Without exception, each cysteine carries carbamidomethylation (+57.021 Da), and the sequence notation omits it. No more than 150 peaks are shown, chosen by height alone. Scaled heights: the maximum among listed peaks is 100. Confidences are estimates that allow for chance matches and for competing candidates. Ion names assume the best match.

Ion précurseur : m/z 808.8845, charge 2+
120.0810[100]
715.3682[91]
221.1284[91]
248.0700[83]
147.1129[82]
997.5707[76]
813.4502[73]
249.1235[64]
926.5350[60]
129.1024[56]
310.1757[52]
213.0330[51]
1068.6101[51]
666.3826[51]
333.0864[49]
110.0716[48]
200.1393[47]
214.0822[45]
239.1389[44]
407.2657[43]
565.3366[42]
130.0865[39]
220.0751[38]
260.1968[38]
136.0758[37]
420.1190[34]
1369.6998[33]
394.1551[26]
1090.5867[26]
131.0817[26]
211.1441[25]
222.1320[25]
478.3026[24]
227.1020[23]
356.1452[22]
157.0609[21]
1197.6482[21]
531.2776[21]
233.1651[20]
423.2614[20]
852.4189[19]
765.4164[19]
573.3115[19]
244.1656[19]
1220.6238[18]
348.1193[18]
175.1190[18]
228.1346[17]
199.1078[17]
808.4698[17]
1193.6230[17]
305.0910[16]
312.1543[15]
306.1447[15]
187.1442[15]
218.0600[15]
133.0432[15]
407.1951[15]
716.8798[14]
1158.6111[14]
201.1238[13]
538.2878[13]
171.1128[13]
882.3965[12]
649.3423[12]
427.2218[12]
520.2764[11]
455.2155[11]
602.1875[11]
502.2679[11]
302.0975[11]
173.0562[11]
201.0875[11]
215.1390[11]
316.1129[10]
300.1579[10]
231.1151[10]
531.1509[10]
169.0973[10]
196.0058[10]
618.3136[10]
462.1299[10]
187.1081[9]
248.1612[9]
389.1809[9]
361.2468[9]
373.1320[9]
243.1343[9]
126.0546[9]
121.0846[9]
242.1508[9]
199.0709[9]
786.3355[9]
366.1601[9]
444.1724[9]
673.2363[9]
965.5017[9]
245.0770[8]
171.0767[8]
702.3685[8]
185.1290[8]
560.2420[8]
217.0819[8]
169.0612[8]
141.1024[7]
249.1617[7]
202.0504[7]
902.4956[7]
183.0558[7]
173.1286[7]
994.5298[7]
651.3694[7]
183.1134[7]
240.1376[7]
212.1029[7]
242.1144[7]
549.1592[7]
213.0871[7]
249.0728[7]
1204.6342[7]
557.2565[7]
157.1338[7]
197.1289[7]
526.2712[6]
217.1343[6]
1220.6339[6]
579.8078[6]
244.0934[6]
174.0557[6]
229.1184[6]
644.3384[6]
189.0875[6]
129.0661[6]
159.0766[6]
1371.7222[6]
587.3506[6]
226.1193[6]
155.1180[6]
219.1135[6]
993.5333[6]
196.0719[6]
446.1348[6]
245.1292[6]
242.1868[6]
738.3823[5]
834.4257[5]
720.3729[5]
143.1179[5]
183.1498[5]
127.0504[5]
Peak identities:
y1 147.1129
y2 260.1968
y3 407.2657
y4 478.3026
y5 565.3366
y6 666.3826
y7 813.4502
y8 926.5350
y9 997.5707
y10 1068.6101
y11 1197.6482
y13 1369.6998
b2 248.0700
b3 305.0910
b4 420.1190
b5 549.1592
y1-H2O 129.1024
y1-NH3 130.0865
y2-H2O 242.1868
b5-H2O 531.1509
b6-H2O 602.1875
a2 220.0751
int(GDE) 302.0975
int(SAF) 306.1447
int(DEA) 316.1129
int(CGD) 333.0864
int(FTSA) 407.1951
int(CGDE) 462.1299
imm F 120.0810
imm C(cam) 133.0432
imm F iso1 121.0846
b2 iso1 249.0728
Possible sequences:
#1 SCGDEAALFTSAFLK: very strong, 99%
Mods: only the fixed ones; Precursor neutral mass: 1615.754 Da

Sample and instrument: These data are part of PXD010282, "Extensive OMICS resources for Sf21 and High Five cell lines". Organisms in this study: Spodoptera frugiperda and Trichoplusia ni. Sample details: strain: Sf21; material: cells; extract: tryptic peptides, high pH reversed-phase prefractionated; method: MaxQuant Andromeda peak list, HCD FTMS. Proteins were digested with trypsin. The software merged each recognised isotope cluster into one peak at charge 1.